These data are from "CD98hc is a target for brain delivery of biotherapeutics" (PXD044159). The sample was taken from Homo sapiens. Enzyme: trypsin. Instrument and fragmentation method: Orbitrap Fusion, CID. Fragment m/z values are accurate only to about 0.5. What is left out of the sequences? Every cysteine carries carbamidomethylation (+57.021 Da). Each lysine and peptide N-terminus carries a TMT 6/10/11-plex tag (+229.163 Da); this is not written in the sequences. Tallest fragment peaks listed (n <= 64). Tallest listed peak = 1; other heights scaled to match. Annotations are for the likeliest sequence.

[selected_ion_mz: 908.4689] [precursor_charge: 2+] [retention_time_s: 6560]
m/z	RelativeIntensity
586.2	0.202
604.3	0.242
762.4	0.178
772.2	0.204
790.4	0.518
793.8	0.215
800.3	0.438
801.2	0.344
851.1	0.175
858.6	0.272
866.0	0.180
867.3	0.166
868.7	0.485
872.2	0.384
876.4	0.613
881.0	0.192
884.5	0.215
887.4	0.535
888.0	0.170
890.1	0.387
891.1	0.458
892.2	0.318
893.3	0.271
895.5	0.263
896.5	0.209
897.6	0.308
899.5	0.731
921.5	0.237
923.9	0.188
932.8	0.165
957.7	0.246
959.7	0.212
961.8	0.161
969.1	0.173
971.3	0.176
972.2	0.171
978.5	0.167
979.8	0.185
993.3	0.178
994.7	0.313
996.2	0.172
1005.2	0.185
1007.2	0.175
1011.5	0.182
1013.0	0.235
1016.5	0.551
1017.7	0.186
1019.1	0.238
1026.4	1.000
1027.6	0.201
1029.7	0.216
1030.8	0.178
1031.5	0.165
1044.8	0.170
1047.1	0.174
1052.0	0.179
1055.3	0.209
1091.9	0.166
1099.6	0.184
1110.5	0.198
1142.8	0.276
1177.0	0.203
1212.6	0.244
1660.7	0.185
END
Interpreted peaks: 1026.4 -> y9 | 899.5 -> prec-H2O^2 | 1016.5 -> b6 | 887.4 -> b5 | 790.4 -> b4 | 800.3 -> y7 | 1212.6 -> y10 | 604.3 -> b3 | 586.2 -> b3-H2O | 1027.6 -> y9+i | 1017.7 -> b6+i | 762.4 -> a4
Possible peptides:
  SWTWPEGPEQTLR | 90%
Mods: only the fixed ones | Chemical formula: C80[13C]4H123N20[15N]O24 | Error: +4.3 ppm | Matched intensity: 29% | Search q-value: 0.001 | Species: Homo sapiens | Order not fixed by the main ion series: S1-T3, G7-R13